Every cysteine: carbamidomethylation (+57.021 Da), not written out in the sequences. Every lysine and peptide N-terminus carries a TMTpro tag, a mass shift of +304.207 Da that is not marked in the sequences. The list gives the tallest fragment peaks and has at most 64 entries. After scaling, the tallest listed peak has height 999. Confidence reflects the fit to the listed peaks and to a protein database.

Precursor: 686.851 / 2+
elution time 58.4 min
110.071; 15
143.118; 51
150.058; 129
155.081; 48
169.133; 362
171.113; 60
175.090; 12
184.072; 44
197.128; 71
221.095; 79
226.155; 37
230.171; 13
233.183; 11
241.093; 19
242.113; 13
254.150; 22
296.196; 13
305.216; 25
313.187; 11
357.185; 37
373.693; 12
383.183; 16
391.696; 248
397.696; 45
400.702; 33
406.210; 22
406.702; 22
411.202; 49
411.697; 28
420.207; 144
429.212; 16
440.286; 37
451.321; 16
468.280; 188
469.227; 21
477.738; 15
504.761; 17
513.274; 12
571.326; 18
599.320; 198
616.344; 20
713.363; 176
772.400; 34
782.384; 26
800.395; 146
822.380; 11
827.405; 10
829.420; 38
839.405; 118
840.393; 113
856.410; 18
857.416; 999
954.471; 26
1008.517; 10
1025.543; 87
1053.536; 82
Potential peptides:
* YMNSGPVVAM 0.99
Modified residues: only the fixed ones
Elemental formula: C54[13C]7H98N12[15N]2O17S2
Calculated monoisotopic mass: 1371.6851 Da
Intensity explained: 76%
Cleavages seen: 9 of 9
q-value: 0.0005
Observed mass: 1371.687 Da
Peptide ends: one end was not made by the enzyme
Assigned peaks:
m/z 150.06: y(1)
m/z 221.10: y(2)
m/z 468.28: b(1)
m/z 599.32: b(2)
m/z 713.36: b(3)
m/z 800.40: b(4)
m/z 857.42: b(5)
m/z 954.47: b(6)
m/z 1053.54: b(7)
m/z 782.38: b(4)-H2O
m/z 839.41: b(5)-H2O
m/z 840.39: b(5)-NH3
m/z 440.29: a(1)
m/z 571.33: a(2)
m/z 772.40: a(4)
m/z 829.42: a(5)
m/z 1025.54: a(7)
m/z 143.12: int(VA-CO)
m/z 155.08: int(GP)
m/z 169.13: int(PV-CO)
m/z 171.11: int(VA)
m/z 197.13: int(PV)
m/z 242.11: int(SGP)
m/z 254.15: int(GPV)
m/z 296.20: int(PVV)
m/z 305.22: cleaved tag

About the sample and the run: The sample under study is from Homo sapiens. Proteolytic enzyme: trypsin. Fragmentation type: HCD.